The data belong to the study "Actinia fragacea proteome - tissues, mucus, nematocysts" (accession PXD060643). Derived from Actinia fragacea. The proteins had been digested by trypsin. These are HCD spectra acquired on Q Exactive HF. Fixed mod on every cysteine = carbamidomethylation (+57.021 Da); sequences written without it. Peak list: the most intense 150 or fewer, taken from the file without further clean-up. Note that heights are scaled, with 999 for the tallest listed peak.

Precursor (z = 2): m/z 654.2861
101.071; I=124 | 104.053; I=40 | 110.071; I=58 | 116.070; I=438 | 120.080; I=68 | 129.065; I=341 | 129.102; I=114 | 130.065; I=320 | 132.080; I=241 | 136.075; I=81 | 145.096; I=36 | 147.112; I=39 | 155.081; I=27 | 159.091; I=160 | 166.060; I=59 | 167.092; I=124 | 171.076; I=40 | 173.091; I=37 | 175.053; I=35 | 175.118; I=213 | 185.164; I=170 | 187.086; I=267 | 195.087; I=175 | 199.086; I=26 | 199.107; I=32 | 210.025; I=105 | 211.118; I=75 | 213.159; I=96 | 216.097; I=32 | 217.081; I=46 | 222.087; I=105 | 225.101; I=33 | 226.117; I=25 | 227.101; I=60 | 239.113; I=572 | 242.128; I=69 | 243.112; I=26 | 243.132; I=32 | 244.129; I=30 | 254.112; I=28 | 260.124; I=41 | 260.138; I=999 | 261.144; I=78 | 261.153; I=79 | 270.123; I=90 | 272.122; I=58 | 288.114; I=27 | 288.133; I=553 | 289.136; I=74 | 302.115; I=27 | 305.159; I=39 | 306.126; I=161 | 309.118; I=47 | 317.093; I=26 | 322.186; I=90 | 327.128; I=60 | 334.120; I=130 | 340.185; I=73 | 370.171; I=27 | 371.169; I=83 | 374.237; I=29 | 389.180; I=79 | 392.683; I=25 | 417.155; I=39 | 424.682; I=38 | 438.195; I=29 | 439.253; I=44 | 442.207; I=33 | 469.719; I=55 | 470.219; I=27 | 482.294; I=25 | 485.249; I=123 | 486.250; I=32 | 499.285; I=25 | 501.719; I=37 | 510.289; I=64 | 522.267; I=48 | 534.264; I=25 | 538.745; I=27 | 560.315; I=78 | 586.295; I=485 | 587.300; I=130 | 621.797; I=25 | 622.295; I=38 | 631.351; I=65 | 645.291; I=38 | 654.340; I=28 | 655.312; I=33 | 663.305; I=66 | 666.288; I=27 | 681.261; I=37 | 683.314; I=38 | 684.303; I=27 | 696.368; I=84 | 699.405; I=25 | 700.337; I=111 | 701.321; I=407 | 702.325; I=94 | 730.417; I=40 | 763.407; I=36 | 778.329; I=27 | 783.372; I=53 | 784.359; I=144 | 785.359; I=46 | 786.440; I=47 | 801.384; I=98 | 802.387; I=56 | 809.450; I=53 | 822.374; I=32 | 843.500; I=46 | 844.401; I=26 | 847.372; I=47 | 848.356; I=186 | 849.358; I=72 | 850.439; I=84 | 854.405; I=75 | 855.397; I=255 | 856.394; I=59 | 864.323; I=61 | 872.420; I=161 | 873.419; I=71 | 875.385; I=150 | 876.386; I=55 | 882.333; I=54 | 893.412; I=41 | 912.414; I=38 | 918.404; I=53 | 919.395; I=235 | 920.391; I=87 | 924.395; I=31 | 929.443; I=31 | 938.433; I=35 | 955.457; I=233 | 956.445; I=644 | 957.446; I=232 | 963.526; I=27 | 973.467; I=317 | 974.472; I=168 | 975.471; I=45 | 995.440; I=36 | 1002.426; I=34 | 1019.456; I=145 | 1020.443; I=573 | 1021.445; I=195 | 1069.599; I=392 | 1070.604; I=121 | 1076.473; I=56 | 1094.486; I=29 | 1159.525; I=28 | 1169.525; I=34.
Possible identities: {"TWTAM(ox)N(deam)TYFR": "99%"}
Calculated monoisotopic mass: 1306.5652 Da | Backbone bonds with an ion: 8 of 9 | Measured neutral mass: 1306.558 Da | Order taken from the database: T1-W2
Marked peaks:
175.118	y1 +R
322.186	y2 +F
485.249	y3 +Y
586.295	y4 +T
701.321	y5 +N(deam)
848.356	y6 +M(ox)
424.682	y6^2
919.395	y7 +A
1020.443	y8 +T
288.133	b2 +TW
389.180	b3 +T
305.159	y2-NH3
683.314	y5-H2O
784.359	y6-CH4SO
392.683	y6-CH4SO^2
855.397	y7-CH4SO
956.445	y8-CH4SO
1002.426	y8-H2O
501.719	y8-H2O^2
270.123	b2-H2O
371.169	b3-H2O
442.207	b4-H2O
260.138	a2
104.053	imm. M
120.080	imm. F
136.075	imm. Y
159.091	imm. W
261.144	a2+i
289.136	b2+i
486.250	y3+i
587.300	y4+i
702.325	y5+i
785.359	y6-CH4SO+i
849.358	y6+i
856.394	y7-CH4SO+i
920.391	y7+i
957.446	y8-CH4SO+i
1021.445	y8+i